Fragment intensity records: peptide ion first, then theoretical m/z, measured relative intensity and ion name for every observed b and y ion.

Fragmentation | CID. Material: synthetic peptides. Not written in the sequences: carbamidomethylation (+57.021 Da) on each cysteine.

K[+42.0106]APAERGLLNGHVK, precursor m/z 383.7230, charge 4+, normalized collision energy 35
147.113; 1 y1
242.150; 10 b2
246.181; 2 y2
277.656; 1 y5++
331.870; 2 y9+++
364.877; 3 b10+++
374.884; 4 y10+++
376.706; 2 b7++
419.251; 5 y8++
429.570; 2 b12+++
430.914; 100 y12+++
433.248; 8 b8++
440.262; 4 y4
454.593; 5 y13+++
462.593; 1 b13+++
489.790; 4 b9++
554.305; 4 y5
561.823; 2 y10++
597.341; 5 y11++

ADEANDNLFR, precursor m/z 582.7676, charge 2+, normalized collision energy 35
175.119; 16 y1
187.071; 15 b2
316.114; 26 b3
322.187; 95 y2
387.151; 26 b4
389.696; 3 y6++
425.214; 5 y7++
435.271; 29 y3
489.736; 48 y8++
501.194; 15 b5
547.249; 15 y9++
549.314; 35 y4
616.221; 11 b6
664.341; 47 y5
730.264; 6 b7
778.384; 100 y6
843.348; 19 b8
849.421; 70 y7
978.464; 17 y8
990.416; 12 b9

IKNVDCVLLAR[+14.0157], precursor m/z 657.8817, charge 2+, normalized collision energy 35
189.135; 7 y1
242.186; 15 b2
260.172; 6 y2
285.666; 3 b5++
293.208; 1 y5++
356.229; 11 b3
373.256; 15 y3
415.215; 4 b7++
430.737; 2 y7++
455.298; 9 b4
471.758; 15 b8++
480.271; 3 y8++
486.340; 24 y4
528.299; 6 b9++
537.292; 14 y9++
563.818; 3 b10++
570.325; 75 b5
585.408; 13 y5
601.340; 100 y10++
730.355; 5 b6
745.439; 87 y6
829.424; 23 b7
860.466; 50 y7
942.508; 11 b8
959.534; 26 y8
1055.592; 5 b9
1073.577; 92 y9
1126.629; 8 b10

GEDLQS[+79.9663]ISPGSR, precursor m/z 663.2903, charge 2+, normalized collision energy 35
262.151; 4 y2
302.098; 6 b3
308.674; 1 y6++
319.172; 11 y3
392.173; 3 y7++
415.182; 9 b4
416.225; 85 y4
456.203; 4 y8++
503.257; 100 y5
512.745; 8 y9++
543.241; 14 b5
570.258; 40 y10++
616.341; 11 y6
634.780; 50 y11++
710.239; 1 b6
783.340; 19 y7
823.323; 7 b7
910.355; 9 b8
911.398; 7 y8
1024.482; 2 y9
1064.430; 2 b10
1139.509; 1 y10
1151.462; 2 b11

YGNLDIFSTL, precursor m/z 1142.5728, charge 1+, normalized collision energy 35
335.135; 2 b3
448.219; 7 b4
467.250; 2 y4
563.246; 34 b5
580.334; 10 y5
676.330; 67 b6
695.361; 6 y6
808.445; 3 y7
823.398; 87 b7
910.430; 38 b8
922.488; 2 y8
1011.478; 100 b9